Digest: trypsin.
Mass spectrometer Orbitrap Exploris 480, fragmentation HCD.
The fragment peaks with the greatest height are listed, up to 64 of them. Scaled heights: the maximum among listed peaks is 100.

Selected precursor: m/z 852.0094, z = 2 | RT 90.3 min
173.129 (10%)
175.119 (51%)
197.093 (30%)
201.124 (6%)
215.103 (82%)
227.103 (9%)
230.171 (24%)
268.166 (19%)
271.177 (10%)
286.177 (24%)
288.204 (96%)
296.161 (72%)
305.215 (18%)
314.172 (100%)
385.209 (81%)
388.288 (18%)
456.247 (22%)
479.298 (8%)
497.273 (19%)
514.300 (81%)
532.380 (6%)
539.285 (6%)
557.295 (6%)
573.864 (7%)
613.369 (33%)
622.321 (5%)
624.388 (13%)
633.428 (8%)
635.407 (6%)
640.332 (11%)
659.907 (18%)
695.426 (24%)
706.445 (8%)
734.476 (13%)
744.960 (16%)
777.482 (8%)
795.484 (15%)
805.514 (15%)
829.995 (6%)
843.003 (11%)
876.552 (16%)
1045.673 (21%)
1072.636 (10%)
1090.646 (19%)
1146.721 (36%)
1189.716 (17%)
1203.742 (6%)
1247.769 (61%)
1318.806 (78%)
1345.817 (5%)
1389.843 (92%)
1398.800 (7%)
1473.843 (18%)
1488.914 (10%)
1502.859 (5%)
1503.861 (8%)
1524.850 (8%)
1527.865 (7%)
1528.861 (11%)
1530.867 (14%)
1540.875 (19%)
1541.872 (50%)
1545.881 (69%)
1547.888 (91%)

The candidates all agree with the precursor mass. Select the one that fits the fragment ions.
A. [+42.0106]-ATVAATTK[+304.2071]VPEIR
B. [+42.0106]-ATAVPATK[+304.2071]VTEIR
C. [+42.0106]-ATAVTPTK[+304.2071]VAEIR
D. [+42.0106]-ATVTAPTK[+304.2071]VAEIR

Which one? A, [+42.0106]-ATVAATTK[+304.2071]VPEIR.

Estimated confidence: firm, 99%
Fragment ions:
314.172 → b3
288.204 → y2
1389.843 → y10
215.103 → b2
514.300 → y4
385.209 → b4
1318.806 → y9
296.161 → b3-H2O
1247.769 → y8
175.119 → y1
1146.721 → y7
613.369 → y5
197.093 → b2-H2O
695.426 → y10^2
286.177 → a3
456.247 → b5
1045.673 → y6
1090.646 → b8
497.273 → y4-NH3
305.215 → whole tag
659.907 → y9^2
1189.716 → b9
744.960 → y11^2
795.484 → y12^2
734.476 → internal TTK[+304.2071]V
624.388 → y8^2
843.003 → precursor-H2O^2
640.332 → b7-H2O
1488.914 → y11
173.129 → internal TV-CO
271.177 → y2-NH3
1072.636 → b8-H2O
227.103 → internal PE
706.445 → internal ATTK[+304.2071]
633.428 → internal TK[+304.2071]V
573.864 → y7^2
557.295 → b6
539.285 → b6-H2O
532.380 → internal K[+304.2071]V
635.407 → internal TTK[+304.2071]
201.124 → internal TV